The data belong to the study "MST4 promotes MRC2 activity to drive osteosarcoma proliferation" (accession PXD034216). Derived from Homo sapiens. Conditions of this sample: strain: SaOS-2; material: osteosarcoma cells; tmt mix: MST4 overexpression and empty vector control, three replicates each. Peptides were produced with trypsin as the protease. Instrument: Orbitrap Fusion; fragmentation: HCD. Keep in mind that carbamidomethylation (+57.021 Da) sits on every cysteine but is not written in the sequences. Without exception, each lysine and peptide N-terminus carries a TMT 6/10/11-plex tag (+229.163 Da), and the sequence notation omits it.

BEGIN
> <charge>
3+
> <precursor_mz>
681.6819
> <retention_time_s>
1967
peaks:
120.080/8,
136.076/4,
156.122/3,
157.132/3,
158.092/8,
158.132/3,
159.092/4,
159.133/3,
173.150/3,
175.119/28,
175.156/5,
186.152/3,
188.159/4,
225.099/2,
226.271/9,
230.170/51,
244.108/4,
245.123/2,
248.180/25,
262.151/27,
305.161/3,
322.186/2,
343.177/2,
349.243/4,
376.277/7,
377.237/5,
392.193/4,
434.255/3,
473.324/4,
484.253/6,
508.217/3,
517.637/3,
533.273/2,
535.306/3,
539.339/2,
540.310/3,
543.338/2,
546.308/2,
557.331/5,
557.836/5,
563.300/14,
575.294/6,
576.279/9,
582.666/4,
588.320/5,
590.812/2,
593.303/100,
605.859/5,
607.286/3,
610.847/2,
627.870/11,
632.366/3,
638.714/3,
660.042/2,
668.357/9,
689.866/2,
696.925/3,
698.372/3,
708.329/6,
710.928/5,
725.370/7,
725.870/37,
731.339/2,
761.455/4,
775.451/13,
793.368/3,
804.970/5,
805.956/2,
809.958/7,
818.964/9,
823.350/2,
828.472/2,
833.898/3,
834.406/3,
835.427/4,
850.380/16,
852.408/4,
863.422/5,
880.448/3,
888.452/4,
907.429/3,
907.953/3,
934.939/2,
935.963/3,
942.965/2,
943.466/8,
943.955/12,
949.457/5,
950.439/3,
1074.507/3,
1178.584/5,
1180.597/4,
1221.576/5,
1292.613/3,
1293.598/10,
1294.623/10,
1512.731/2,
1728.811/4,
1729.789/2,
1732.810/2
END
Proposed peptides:
1) FGEYHKDDPSSFR [confident, 99%]
Chemical formula: C87[13C]8H137N21[15N]2O27
Error: -1.2 ppm
Bond coverage: 9 of 12
Taxon: Homo sapiens
Neutral mass: 2042.024 Da
Residues the ladder does not order: Y4-H5, P9-S11
Ion assignments:
m/z 175.119: y1
m/z 322.186: y2
m/z 593.303: y5
m/z 708.329: y6
m/z 823.350: y7
m/z 590.812: y8 2+
m/z 833.898: y12 2+
m/z 377.237: b1
m/z 434.255: b2
m/z 563.300: b3
m/z 863.422: b5
m/z 610.847: b6 2+
m/z 668.357: b7 2+
m/z 725.870: b8 2+
m/z 158.092: y1-NH3
m/z 305.161: y2-NH3
m/z 392.193: y3-NH3
m/z 575.294: y5-H2O
m/z 576.279: y5-NH3
m/z 349.243: a1
m/z 535.306: a3
m/z 835.427: a5
m/z 588.320: int. KDD
m/z 120.080: Imm-F
m/z 136.076: Imm-Y
m/z 230.170: intact tag
m/z 834.406: y12 2+ M+1